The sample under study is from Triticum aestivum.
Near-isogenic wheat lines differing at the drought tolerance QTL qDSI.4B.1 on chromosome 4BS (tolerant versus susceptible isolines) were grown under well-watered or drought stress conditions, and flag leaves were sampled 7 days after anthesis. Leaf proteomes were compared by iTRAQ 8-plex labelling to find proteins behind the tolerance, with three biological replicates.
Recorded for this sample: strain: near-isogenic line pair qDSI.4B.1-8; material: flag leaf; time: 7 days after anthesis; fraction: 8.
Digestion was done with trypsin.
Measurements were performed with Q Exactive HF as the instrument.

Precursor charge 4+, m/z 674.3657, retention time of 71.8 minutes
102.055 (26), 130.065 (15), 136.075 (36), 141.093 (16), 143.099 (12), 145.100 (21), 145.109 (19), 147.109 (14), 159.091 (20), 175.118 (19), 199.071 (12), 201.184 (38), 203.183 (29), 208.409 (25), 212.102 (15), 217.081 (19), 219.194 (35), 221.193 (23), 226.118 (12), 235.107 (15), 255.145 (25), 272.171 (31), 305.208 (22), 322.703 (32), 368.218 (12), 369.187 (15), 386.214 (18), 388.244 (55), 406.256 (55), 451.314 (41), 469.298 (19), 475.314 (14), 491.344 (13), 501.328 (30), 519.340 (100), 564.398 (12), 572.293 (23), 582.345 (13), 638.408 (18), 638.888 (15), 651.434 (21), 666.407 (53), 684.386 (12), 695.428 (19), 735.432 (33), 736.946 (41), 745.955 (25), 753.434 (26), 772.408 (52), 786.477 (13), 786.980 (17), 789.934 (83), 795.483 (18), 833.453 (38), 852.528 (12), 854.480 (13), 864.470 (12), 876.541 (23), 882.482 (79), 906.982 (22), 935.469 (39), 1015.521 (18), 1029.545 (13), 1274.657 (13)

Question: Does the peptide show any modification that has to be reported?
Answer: Yes, it has an iTRAQ 8-plex tag on the N-terminus and an iTRAQ 8-plex tag on K10.

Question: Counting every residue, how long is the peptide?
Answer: It contains 17 residues.

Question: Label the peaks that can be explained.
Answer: 175.118 [y1 +R]; 272.171 [y2 +P]; 386.214 [y3 +N]; 572.293 [y4 +W]; 772.408 [y6 +VT]; 935.469 [y7 +Y]; 684.386 [y8++ +K[iTRAQ8plex]]; 789.934 [y10++ +PN]; 833.453 [y11++ +S]; 906.982 [y12++ +F]; 406.256 [b1 +[iTRAQ8plex]-T]; 519.340 [b2 +L]; 666.407 [b3 +F]; 753.434 [b4 +S]; 882.482 [b5 +E]; 1029.545 [b6 +F]; 255.145 [y2-NH3]; 369.187 [y3-NH3]; 501.328 [b2-H2O]; 735.432 [b4-H2O]; 864.470 [b5-H2O]; 491.344 [a2]; 638.408 [a3]; 199.071 [int SE-H2O]; 212.102 [int PN]; 217.081 [int SE]; 235.107 [int FS]; 102.055 [imm E]; 136.075 [imm Y]; 159.091 [imm W]; 305.208 [tag ion]

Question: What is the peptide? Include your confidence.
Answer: [iTRAQ8plex]-TLFSEFSPNK[iTRAQ8plex]YVTWNPR
ID confidence: confident, 99%

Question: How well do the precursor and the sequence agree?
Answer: Calc. m/z 674.3680, error -3.3 ppm.

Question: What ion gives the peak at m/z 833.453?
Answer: The peak at m/z 833.453 belongs to y11++, i.e. the last 11 residues (SPNKYVTWNPR), charge 2+.

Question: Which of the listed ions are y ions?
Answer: y1, y2, y3, y4, y6, y7, y8, y10, y11 and y12.

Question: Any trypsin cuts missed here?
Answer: The chain stayed uncut after K10, which makes 1.